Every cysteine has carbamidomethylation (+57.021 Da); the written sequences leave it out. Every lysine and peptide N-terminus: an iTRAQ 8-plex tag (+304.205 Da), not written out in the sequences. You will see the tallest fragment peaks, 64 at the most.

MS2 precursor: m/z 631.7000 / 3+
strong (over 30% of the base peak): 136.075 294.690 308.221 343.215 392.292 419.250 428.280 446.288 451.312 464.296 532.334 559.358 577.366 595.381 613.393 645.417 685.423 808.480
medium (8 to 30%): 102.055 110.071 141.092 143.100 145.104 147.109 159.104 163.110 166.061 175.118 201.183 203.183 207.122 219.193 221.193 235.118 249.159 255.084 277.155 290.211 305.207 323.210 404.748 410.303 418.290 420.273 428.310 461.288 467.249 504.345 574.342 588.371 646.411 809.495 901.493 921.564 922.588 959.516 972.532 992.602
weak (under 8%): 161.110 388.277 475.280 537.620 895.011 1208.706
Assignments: 451.312 [y1] | 588.371 [y2] | 294.690 [y2^2] | 685.423 [y3] | 343.215 [y3^2] | 901.493 [y5] | 972.532 [y6] | 419.250 [b1] | 532.334 [b2] | 645.417 [b3] | 808.480 [b4] | 921.564 [b5] | 992.602 [b6] | 504.345 [a2] | 207.122 [internal-PH-CO] | 235.118 [internal-PH] | 102.055 [imm. E] | 110.071 [imm. H] | 136.075 [imm. Y] | 305.207 [whole tag]
Candidate: NLIYIASEPHK (confidence 0.99)
Modifications: only the fixed ones; Monoisotopic mass: 1892.0981 Da; Explained intensity: 45%; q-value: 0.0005; Protein match: Cytochrome P450 (PHATRDRAFT_51757, B7FW67); Protein's organism: Phaeodactylum tricornutum; Measured neutral mass: 1892.078 Da; Residues whose order the peaks leave open: S7-E8

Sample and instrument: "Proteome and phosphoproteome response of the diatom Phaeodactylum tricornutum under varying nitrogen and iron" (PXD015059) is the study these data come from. In terms of species, the sample is from Phaeodactylum tricornutum. The sample: material: cells. Proteolysis was carried out with trypsin. What were the spectra measured on? LTQ Orbitrap Velos.